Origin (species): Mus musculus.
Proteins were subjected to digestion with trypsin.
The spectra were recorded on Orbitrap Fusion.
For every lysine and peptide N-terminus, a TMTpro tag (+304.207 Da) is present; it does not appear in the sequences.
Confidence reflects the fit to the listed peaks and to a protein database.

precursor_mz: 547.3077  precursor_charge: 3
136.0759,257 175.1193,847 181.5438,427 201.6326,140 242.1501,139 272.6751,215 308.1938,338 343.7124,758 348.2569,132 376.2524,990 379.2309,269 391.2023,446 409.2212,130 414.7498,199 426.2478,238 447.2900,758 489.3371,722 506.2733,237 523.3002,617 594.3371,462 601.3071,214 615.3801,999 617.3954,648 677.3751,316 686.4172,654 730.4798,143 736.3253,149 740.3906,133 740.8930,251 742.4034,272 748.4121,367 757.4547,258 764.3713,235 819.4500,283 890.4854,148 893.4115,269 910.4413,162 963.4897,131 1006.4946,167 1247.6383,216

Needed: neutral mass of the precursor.
Taking the proton mass 1.00728 off the m/z and then multiplying by 3 gives 1638.901 Da.

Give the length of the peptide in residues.
Residues: 11.

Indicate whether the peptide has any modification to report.
No, nothing to report.

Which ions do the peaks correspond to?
{"376.2524": "b1", "175.1193": "y1", "489.3371": "b2", "617.3954": "b3", "391.2023": "y6 2+", "893.4115": "y7-NH3", "136.0759": "imm(Y)", "764.3713": "y6-NH3", "1247.6383": "y10-NH3", "601.3071": "y5-NH3", "1006.4946": "y8-NH3", "910.4413": "y7", "730.4798": "b4", "201.6326": "y3 2+", "348.2569": "a1"}

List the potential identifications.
{"AIQLEYSEARR": "99%"}
Probably co-isolated: AAPAAAAAM[Oxidation]APPGPR/3 at m/z 547.30, with y4 426.2478, b2 447.2900, y5 523.3002, y6 594.3371, b4 615.3801, b5 686.4172, b6 757.4547